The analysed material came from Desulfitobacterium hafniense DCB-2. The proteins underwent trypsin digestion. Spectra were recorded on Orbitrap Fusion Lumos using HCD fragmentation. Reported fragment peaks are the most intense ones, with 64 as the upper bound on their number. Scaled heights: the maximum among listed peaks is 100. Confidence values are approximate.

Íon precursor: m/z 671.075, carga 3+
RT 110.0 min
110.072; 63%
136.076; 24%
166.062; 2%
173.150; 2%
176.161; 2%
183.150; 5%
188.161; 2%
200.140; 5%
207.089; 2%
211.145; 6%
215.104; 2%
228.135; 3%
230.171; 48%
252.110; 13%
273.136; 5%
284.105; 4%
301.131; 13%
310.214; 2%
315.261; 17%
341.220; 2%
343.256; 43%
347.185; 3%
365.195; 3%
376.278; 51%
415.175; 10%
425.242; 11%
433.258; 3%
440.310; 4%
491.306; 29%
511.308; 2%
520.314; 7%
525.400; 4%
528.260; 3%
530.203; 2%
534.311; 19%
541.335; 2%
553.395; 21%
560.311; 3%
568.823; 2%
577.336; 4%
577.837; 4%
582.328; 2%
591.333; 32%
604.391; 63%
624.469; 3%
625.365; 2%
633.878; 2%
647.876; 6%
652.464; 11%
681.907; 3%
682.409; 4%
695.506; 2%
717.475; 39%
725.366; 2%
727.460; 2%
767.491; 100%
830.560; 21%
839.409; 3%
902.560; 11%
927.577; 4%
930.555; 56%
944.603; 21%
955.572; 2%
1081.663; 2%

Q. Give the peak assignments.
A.
* 110.072 = imm(H)
* 136.076 = imm(Y)
* 183.150 = internal PL-CO
* 200.140 = internal NL-CO
* 211.145 = internal PL
* 215.104 = internal VD
* 228.135 = internal NL
* 230.171 = intact tag
* 252.110 = internal HN
* 273.136 = internal YH-CO
* 301.131 = internal YH
* 310.214 = internal PLV
* 315.261 = a1
* 341.220 = internal NLI
* 343.256 = b1
* 365.195 = internal HNL
* 376.278 = y1
* 415.175 = internal YHN
* 425.242 = internal PLVD
* 440.310 = b2
* 491.306 = y2
* 525.400 = a3
* 528.260 = internal YHNL
* 530.203 = internal DYHN
* 534.311 = b7++
* 541.335 = y7++
* 553.395 = b3
* 582.328 = b8-H2O++
* 591.333 = b8++
* 604.391 = y3
* 624.469 = a4
* 647.876 = b9++
* 652.464 = b4
* 717.475 = y4
* 725.366 = internal PLVDYH
* 767.491 = b5
* 830.560 = y5
* 902.560 = a6
* 927.577 = y6-NH3
* 930.555 = b6
* 944.603 = y6
* 1081.663 = y7

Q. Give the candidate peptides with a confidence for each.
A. (tmt)-LPLVDYHNLILDK(tmt)
Confidence: 99%

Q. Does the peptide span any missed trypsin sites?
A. No.

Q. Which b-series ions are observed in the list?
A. b1, b2, b3, b4, b5, b6, b7, b8 and b9.

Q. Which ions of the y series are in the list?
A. y1, y2, y3, y4, y5, y6 and y7.

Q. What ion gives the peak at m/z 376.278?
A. For m/z 376.278, the assignment is y1: the last residue (K), charge 1+.